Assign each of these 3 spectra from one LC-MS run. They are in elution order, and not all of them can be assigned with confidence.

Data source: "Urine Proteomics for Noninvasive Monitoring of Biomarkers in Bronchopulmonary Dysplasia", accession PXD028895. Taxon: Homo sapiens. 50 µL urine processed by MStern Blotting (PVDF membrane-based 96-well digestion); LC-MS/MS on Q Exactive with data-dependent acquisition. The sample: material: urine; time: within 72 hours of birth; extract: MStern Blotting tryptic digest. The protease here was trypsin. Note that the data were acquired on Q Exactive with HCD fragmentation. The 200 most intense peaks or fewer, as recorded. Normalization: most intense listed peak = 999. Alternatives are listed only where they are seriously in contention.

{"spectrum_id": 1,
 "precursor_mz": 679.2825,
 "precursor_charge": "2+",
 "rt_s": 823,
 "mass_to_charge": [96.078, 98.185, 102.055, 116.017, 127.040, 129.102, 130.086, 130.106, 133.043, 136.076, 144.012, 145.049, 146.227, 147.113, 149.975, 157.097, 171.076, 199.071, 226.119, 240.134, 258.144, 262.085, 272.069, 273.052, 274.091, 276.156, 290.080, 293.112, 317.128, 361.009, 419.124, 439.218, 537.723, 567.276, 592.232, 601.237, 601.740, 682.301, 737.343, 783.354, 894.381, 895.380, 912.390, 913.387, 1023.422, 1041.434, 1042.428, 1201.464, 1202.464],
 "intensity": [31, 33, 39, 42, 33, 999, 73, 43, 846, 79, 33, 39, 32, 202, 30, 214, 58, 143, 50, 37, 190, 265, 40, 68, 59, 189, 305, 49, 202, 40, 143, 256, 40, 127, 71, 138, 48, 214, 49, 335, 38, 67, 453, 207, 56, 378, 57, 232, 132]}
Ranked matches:
1. GVC[+57.0215]EETS[+27.9949]GAYEK (prob. 90%)
Chemical formula: C55H84N14O24S | Order not fixed by the main ion series: G1-V2, G8-A9
Matched peaks: y1 at 147.113, y2 at 276.156, y3 at 439.218, y5 at 567.276, y6 at 682.301, y7 at 783.354, y8 at 912.390, y9 at 1041.434, y10 at 1201.464, y10^2 at 601.237, b2 at 157.097, b3 at 317.128, y1-NH3 at 130.086, y2-H2O at 258.144, y8-H2O at 894.381, y9-H2O at 1023.422, y10-H2O^2 at 592.232, a2 at 129.102, int C[+57.0215]E-CO at 262.085, int C[+57.0215]E-H2O at 272.069, int C[+57.0215]E at 290.080, int YE at 293.112, int C[+57.0215]EE at 419.124, E immonium at 102.055, C(cam) immonium at 133.043, Y immonium at 136.076, a2 iso1 at 130.106, y10^2 iso1 at 601.740, y8 iso1 at 913.387, y9 iso1 at 1042.428, y10 iso1 at 1202.464

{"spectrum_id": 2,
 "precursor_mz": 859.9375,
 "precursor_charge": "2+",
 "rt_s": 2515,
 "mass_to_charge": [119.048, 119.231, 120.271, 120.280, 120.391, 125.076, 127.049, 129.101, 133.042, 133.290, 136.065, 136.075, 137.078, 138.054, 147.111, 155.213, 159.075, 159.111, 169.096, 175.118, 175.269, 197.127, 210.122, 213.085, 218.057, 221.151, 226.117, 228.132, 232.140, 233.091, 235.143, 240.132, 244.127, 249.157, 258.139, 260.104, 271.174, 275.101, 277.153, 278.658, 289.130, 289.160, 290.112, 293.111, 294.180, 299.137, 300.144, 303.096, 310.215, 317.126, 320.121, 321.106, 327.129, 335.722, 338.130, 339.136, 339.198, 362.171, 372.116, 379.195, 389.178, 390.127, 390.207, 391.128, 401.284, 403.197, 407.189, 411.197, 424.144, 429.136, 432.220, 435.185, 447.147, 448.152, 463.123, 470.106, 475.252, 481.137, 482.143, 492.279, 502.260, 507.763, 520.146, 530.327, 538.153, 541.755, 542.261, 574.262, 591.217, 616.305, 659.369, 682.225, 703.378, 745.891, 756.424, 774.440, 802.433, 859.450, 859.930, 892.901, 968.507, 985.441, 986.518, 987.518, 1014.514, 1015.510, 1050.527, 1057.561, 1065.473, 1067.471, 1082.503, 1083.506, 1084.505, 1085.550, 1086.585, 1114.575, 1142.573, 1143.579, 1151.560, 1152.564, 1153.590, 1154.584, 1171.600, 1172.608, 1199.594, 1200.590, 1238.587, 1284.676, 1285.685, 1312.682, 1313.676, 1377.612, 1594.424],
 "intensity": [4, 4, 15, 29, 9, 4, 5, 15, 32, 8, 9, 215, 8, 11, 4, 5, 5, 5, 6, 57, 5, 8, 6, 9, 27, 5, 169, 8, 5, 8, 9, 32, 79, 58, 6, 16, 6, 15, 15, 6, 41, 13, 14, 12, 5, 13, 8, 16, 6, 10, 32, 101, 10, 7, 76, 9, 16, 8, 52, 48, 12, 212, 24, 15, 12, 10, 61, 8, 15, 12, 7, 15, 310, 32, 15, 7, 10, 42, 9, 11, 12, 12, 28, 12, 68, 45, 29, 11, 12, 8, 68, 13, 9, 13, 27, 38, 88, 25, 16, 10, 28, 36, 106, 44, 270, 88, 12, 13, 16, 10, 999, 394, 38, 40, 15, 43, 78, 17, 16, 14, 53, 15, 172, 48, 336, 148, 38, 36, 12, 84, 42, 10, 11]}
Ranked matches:
1. GSVYIGGAPDVAT[+27.9949]LTGGR (prob. 75%)
Matched peaks: y1 at 175.118, y2 at 232.140, y3 at 289.160, y4 at 390.207, y8 at 802.433, y10 at 1014.514, y10^2 at 507.763, y11 at 1085.550, y12 at 1142.573, y13 at 1199.594, y14 at 1312.682, b3 at 244.127, b4 at 407.189, b2-H2O at 127.049, b3-H2O at 226.117, b4-H2O at 389.178, b5-H2O at 502.260, b7-H2O at 616.305, a4 at 379.195, p^2 at 859.930, int IGG at 228.132, Y immonium at 136.075, Y immonium iso1 at 137.078, y10 iso1 at 1015.510, y12 iso1 at 1143.579, y13 iso1 at 1200.590, y14 iso1 at 1313.676

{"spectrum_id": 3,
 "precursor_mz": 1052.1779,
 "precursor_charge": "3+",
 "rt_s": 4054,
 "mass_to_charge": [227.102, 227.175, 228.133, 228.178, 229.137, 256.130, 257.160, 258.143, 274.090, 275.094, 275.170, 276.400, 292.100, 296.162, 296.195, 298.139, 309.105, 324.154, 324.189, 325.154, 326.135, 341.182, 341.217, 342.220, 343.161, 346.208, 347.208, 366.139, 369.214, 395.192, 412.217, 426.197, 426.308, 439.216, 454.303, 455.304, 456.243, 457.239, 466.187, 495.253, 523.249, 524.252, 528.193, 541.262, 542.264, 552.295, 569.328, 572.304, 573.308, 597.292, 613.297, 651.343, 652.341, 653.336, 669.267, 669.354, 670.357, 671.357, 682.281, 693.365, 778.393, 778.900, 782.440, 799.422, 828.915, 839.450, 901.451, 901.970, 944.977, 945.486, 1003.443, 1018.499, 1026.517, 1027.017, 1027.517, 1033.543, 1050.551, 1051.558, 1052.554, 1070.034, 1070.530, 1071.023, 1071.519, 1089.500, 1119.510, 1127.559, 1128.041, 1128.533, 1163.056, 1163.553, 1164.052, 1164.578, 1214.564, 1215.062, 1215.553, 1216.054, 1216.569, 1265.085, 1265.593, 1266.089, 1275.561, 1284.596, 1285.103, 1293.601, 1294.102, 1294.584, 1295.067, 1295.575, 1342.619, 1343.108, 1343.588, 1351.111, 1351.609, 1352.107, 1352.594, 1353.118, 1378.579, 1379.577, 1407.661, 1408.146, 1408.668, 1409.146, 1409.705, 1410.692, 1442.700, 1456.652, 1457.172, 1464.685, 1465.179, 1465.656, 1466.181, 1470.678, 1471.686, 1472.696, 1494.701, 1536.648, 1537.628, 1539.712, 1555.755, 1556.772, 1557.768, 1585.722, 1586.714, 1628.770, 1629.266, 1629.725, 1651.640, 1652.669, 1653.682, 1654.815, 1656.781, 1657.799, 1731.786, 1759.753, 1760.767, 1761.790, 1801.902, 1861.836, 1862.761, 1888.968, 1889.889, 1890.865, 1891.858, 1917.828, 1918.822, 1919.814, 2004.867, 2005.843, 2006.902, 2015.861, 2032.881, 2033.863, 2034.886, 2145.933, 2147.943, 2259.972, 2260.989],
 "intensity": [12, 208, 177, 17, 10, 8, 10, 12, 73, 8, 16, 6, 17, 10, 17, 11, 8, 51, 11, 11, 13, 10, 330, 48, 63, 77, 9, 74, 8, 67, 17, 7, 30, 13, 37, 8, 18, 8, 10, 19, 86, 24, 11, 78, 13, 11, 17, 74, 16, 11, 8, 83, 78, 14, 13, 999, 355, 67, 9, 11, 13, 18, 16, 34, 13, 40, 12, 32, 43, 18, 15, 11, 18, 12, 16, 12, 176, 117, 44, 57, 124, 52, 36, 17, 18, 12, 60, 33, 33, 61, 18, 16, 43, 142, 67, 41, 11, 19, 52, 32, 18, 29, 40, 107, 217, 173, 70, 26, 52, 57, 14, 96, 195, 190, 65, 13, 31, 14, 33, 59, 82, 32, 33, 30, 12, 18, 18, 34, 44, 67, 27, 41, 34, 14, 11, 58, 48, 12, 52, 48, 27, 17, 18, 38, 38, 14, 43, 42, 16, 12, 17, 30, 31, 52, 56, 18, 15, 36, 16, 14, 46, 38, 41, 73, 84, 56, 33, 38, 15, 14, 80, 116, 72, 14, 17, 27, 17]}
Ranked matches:
1. LLNLDGTCADSYSFVFSRDPNGLPPEAQK (prob. 99%)
Chemical formula: C139H212N36O46S | Order not fixed by the main ion series: F14-V15, F16-D19, P20-N21, P25-E26, Q28-K29
Matched peaks: y2 at 275.170, y3 at 346.208, y5 at 572.304, y6 at 669.354, y7 at 782.440, y8 at 839.450, y10 at 1050.551, y14^2 at 778.393, y16 at 1801.902, y17 at 1888.968, y17^2 at 944.977, y18^2 at 1026.517, y19^2 at 1070.034, y21^2 at 1163.056, y22^2 at 1214.564, y23^2 at 1265.085, y24^2 at 1293.601, y25^2 at 1351.111, y26^2 at 1407.661, y27^2 at 1464.685, b2 at 227.175, b3 at 341.217, b4 at 454.303, b5 at 569.328, b9 at 901.451, y2-H2O at 257.160, y2-NH3 at 258.143, y4-H2O at 457.239, y6-H2O at 651.343, y10-NH3 at 1033.543, y24-H2O^2 at 1284.596, y25-NH3^2 at 1342.619, b3-NH3 at 324.189, b5-NH3 at 552.295, a4 at 426.308, int PE at 227.102, int LN at 228.133, int PEA at 298.139, int PPE at 324.154, int NLD at 343.161, int PPEA at 395.192, int PEAQ at 426.197, int LNLD at 456.243, int PPEAQ at 523.249, b2 iso1 at 228.178, int LN iso1 at 229.137, int PPE iso1 at 325.154, b3 iso1 at 342.220, y3 iso1 at 347.208, b4 iso1 at 455.304, int PPEAQ iso1 at 524.252, y5 iso1 at 573.308, y6 iso1 at 670.357, y6 iso2 at 671.357, y14^2 iso1 at 778.900, y17^2 iso1 at 945.486, y18^2 iso1 at 1027.017, y18^2 iso2 at 1027.517, y10 iso1 at 1051.558, y10 iso2 at 1052.554, y19^2 iso1 at 1070.530, y19^2 iso2 at 1071.023, y19^2 iso3 at 1071.519, y21^2 iso1 at 1163.553, y21^2 iso2 at 1164.052, y23^2 iso1 at 1265.593, y23^2 iso2 at 1266.089, y24-H2O^2 iso1 at 1285.103, y24^2 iso1 at 1294.102, y25^2 iso1 at 1351.609, y25^2 iso2 at 1352.107, y27^2 iso1 at 1465.179